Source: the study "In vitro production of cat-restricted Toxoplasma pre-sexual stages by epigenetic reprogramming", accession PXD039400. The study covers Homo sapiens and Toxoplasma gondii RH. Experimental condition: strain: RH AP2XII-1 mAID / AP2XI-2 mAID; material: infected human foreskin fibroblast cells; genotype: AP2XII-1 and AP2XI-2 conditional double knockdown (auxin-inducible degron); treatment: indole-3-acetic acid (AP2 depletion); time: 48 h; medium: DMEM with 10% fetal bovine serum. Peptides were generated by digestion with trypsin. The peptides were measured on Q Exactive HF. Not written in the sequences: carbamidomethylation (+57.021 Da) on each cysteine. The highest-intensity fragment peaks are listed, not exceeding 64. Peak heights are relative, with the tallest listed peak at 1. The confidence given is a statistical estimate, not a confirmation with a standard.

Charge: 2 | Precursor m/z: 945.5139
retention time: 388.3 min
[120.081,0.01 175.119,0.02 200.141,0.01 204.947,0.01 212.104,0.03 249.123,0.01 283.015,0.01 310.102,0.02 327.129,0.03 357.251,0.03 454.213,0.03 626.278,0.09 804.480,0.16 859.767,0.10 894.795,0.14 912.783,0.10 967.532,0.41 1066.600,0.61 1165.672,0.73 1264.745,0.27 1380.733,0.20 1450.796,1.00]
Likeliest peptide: NPDIADVVVYGLFQALR (0.99)
PTMs: none | Precursor mass error: +4.5 ppm | Intensity explained: 84% | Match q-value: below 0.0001
Matched peaks:
175.119,y_1
804.480,y_7
967.532,y_8
1066.600,y_9
1165.672,y_10
1264.745,y_11
1450.796,y_13
212.104,b_2
327.129,b_3
626.278,b_6
310.102,b_3-NH3
120.081,immonium F